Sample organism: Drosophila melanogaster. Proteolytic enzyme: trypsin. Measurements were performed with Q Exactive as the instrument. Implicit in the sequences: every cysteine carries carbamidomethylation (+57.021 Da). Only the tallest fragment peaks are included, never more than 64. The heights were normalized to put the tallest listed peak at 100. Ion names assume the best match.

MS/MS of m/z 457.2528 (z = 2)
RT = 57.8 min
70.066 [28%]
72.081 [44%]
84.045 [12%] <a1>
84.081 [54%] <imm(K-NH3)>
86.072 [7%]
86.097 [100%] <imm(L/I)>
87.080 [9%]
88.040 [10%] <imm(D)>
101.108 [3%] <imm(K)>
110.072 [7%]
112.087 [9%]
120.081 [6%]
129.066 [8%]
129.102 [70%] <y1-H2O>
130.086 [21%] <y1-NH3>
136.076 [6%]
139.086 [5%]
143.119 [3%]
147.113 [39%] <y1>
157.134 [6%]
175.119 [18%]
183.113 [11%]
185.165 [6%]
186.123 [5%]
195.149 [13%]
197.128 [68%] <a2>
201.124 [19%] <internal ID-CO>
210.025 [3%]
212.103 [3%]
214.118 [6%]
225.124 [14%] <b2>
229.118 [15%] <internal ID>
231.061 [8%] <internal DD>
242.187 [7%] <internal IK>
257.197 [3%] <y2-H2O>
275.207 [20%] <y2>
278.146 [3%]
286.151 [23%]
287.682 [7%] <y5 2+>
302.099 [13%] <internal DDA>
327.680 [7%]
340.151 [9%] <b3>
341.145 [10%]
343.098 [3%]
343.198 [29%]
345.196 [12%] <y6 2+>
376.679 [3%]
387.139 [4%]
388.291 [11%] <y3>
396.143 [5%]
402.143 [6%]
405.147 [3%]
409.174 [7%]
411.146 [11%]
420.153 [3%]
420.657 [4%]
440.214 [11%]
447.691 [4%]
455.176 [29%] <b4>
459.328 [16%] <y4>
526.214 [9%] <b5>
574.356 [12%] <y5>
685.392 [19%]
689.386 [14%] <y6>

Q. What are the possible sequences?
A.
1. [Gln->pyro-Glu]-QIDDAIKK (confidence 0.99)

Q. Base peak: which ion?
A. For m/z 86.097, the assignment is imm(L/I): the immonium ion of leucine or isoleucine.

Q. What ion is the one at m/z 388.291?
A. The annotation at m/z 388.291 is y3, which stands for the last 3 residues (IKK), charge 1+.

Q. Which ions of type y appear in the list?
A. y1, y2, y3, y4, y5 and y6.

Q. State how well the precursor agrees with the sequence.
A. The expected m/z is 457.2531, making the error -0.7 ppm.